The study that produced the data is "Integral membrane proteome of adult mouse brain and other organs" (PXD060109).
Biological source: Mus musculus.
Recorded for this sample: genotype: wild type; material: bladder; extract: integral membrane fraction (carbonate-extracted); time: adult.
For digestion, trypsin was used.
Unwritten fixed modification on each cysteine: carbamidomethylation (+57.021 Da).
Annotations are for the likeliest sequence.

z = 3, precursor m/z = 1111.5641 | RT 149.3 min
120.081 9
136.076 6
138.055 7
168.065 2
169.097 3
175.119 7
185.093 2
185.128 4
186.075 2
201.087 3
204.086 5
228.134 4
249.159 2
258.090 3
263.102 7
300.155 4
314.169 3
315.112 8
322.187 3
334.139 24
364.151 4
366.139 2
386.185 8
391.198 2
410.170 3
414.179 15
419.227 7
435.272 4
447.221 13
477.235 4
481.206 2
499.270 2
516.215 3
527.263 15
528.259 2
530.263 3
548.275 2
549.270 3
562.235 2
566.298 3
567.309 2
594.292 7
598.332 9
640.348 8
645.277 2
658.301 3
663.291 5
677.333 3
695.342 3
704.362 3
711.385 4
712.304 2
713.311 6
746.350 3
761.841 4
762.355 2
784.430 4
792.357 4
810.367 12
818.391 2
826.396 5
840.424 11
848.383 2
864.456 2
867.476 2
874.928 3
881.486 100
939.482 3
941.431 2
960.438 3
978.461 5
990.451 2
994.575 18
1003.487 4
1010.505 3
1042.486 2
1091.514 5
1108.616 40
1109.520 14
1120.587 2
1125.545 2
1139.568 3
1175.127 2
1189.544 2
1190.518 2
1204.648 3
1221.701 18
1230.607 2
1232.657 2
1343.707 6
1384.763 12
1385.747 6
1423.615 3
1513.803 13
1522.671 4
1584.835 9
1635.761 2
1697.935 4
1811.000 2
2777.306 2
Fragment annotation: 175.119 y1, 322.187 y2, 435.272 y3, 598.332 y4, 784.430 y6, 881.486 y7, 994.575 y8, 1108.616 y9, 1221.701 y10, 1384.763 y11, 1513.803 y12, 1584.835 y13, 1697.935 y14, 1811.000 y15, 263.102 b2, 334.139 b3, 447.221 b4, 594.292 b5, 695.342 b6, 810.367 b7, 978.461 b9, 1423.615 b13, 1522.671 b14, 1635.761 b15, 864.456 y7-NH3, 677.333 b6-H2O, 792.357 b7-H2O, 960.438 b9-H2O, 419.227 a4, 566.298 a5, 169.097 internal PA, 185.093 internal PS, 185.128 internal AL, 201.087 internal AE, 228.134 internal LN, 258.090 internal PC, 300.155 internal DAL, 314.169 internal LAE, 315.112 internal PCG, 364.151 internal FTD, 391.198 internal YLN, 414.179 internal PCGV, 477.235 internal LFTD, 527.263 internal PCGVI, 640.348 internal PCGVIL, 120.081 imm(F), 136.076 imm(Y)
First choice: FDALFTDPAMPCGVILAEYLNLPSVYLFR (prob. 0.99)
Theoretical neutral mass: 3331.6661 Da | Precursor mass error: +1.3 ppm | Order not shown by the fragments: F1-D2, P8-A9, M10-G13, S24-V25